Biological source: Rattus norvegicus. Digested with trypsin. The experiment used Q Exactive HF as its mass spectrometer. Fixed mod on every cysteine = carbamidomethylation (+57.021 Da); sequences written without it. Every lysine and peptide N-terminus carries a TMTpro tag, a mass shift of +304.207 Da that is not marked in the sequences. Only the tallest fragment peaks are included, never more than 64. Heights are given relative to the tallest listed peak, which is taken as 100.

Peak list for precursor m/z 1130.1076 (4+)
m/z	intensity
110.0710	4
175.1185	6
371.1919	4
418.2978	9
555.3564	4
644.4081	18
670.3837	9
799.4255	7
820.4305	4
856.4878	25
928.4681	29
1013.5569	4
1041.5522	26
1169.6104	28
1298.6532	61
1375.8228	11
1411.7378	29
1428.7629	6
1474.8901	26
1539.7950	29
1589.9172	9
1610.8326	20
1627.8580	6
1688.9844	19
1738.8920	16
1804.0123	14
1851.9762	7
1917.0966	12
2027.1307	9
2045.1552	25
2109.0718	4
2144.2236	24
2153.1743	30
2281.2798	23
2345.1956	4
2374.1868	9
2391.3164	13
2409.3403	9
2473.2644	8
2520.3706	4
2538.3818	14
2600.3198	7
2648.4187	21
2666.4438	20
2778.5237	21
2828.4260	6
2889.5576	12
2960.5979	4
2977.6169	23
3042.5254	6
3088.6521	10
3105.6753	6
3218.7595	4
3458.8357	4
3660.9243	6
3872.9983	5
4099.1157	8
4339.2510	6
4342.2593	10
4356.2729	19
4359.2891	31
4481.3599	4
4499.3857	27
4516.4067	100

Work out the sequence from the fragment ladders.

The precursor's neutral mass is 4516.401 Da, given m/z 1130.1076 and charge 4+.

Beginning at water plus a proton (19.018), read the y ions from the C-terminus:
y1 175.1185: +156.1007 = R
y 644.4081: +469.2896 = an unassigned stretch
y 856.4878: +212.0797 = tentatively D + P, order unknown
y 1375.8228: +519.3350 = tentatively K(+304.21) + S, order unknown
y 1474.8901: +99.0673 = V
y 1589.9172: +115.0271 = D
y 1688.9844: +99.0672 = V
y 1804.0123: +115.0279 = D
y 1917.0966: +113.0843 = L/I
y 2045.1552: +128.0586 = Q
y 2144.2236: +99.0684 = V
y 2281.2798: +137.0562 = H
y 2409.3403: +128.0605 = Q
y 2538.3818: +129.0415 = E
y 2666.4438: +128.0620 = Q
How far from the last y ion to MH+? 1850.96 = an unassigned stretch

b series | from N-terminus | start H+ (1.007):
b1 418.2978: +417.2905 = L/I with the terminal +304.21
b2 555.3564: +137.0586 = H
b3 670.3837: +115.0273 = D
b4 799.4255: +129.0418 = E
b5 928.4681: +129.0426 = E
b6 1041.5522: +113.0841 = L/I
b7 1169.6104: +128.0582 = Q
b8 1298.6532: +129.0428 = E
b9 1411.7378: +113.0846 = L/I
b10 1539.7950: +128.0572 = Q
b11 1610.8326: +71.0376 = A
b12 1738.8920: +128.0594 = Q
b13 1851.9762: +113.0842 = L/I
b15 2109.0718: +257.0956 = tentatively C(+57.02) + P, or E + Q, order unknown
b17 2374.1868: +265.1150 = tentatively H + Q, order unknown
b18 2473.2644: +99.0776 = V

The steps fix LHDEELQELQAQLQEQHVQLDVDV[519.3350 Da][212.0797 Da][469.2896 Da]R, where a mass stands for residues that they leave open. Each L may be isoleucine.

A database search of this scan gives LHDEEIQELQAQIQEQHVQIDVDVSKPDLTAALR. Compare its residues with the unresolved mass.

519.3350: SK[+304.2071], 519.334 by calculation
212.0797: PD, 212.080 by calculation
469.2896: LTAAL, 469.290 by calculation
Peptide mass: 4516.406 Da (calculated).

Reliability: 0.99
Matched peaks:
110.0710 → imm(H)
175.1185 → y1
371.1919 → internal-EIQ
418.2978 → b1
555.3564 → b2
644.4081 → y6
670.3837 → b3
799.4255 → b4
856.4878 → y8
928.4681 → b5
1013.5569 → a6
1041.5522 → b6
1169.6104 → b7
1298.6532 → b8
1375.8228 → y10
1411.7378 → b9
1474.8901 → y11
1539.7950 → b10
1589.9172 → y12
1610.8326 → b11
1688.9844 → y13
1738.8920 → b12
1804.0123 → y14
1851.9762 → b13
1917.0966 → y15
2027.1307 → y16-H2O
2045.1552 → y16
2109.0718 → b15
2144.2236 → y17
2281.2798 → y18
2374.1868 → b17
2391.3164 → y19-H2O
2409.3403 → y19
2473.2644 → b18
2520.3706 → y20-H2O
2538.3818 → y20
2648.4187 → y21-H2O
2666.4438 → y21
2889.5576 → y23-H2O
2960.5979 → y24-H2O
3088.6521 → y25-H2O
3458.8357 → y28-H2O